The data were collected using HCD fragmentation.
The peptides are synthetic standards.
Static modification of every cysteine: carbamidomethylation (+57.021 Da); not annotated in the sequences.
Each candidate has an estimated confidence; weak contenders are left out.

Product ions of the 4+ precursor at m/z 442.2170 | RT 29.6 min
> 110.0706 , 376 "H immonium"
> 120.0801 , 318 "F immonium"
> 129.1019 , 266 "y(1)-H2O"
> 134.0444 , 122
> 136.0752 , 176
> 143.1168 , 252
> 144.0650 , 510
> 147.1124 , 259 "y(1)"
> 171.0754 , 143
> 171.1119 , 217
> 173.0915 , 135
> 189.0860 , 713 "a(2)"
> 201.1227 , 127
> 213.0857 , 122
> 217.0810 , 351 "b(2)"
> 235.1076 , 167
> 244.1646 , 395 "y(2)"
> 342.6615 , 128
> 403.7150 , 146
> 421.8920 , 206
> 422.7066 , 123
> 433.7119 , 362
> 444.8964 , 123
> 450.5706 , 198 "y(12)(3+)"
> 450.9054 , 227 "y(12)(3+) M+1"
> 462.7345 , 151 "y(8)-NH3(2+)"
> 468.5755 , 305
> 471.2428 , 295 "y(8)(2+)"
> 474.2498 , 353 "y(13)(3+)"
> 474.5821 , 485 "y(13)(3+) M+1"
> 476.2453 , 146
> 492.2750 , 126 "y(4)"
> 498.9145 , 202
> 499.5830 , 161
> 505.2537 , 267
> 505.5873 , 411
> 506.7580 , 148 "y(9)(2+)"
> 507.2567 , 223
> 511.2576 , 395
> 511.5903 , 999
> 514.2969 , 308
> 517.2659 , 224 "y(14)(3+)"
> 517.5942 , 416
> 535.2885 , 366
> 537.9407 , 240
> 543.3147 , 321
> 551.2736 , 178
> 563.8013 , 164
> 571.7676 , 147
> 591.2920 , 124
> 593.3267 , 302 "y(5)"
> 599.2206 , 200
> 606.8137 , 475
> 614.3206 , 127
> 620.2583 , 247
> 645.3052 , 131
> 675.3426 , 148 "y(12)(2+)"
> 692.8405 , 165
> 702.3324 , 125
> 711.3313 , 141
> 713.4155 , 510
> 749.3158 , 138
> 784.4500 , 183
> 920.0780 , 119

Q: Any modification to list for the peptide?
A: No, none.

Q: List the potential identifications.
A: DTEASHLAPNHTTFPK - 0.99

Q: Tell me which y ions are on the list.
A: y1, y2, y4, y5, y8, y9, y12, y13 and y14.